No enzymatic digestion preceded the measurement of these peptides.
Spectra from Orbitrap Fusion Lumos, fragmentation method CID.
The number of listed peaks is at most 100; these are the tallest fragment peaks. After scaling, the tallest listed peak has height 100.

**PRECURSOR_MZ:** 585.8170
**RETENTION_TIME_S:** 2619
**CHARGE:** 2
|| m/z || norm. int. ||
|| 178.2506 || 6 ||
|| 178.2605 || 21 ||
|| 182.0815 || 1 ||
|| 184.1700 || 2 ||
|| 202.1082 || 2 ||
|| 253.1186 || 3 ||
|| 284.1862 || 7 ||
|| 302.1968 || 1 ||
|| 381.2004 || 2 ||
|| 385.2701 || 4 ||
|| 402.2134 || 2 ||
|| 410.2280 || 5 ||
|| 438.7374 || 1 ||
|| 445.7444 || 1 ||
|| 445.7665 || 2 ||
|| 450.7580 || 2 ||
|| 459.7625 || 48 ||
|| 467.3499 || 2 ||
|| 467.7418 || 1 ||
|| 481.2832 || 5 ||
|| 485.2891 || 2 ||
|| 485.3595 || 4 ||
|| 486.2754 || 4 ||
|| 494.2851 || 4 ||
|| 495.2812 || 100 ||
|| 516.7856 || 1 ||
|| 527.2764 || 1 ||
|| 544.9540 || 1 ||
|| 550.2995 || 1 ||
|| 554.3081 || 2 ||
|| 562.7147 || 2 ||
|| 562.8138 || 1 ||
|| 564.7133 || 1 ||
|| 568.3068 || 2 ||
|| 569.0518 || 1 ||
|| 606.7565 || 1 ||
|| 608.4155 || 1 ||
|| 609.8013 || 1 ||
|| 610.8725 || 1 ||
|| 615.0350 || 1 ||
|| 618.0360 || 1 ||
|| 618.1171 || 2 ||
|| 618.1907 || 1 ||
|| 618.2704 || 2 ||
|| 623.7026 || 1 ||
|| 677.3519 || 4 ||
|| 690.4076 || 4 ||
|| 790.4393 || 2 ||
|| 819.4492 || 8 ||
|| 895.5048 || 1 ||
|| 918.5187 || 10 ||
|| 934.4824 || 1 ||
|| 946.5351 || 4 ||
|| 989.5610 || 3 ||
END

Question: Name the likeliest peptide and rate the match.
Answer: {"SHRLPVEVAY": 0.99}

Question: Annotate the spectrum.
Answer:
mz,ion
182.0815,y1
253.1186,y2
677.3519,y6
790.4393,y7
946.5351,y8
381.2004,b3
494.2851,b4
690.4076,b6
819.4492,b7
410.2280,b7(2+)
918.5187,b8
459.7625,b8(2+)
989.5610,b9
495.2812,b9(2+)
450.7580,b8-18(2+)
486.2754,b9-18(2+)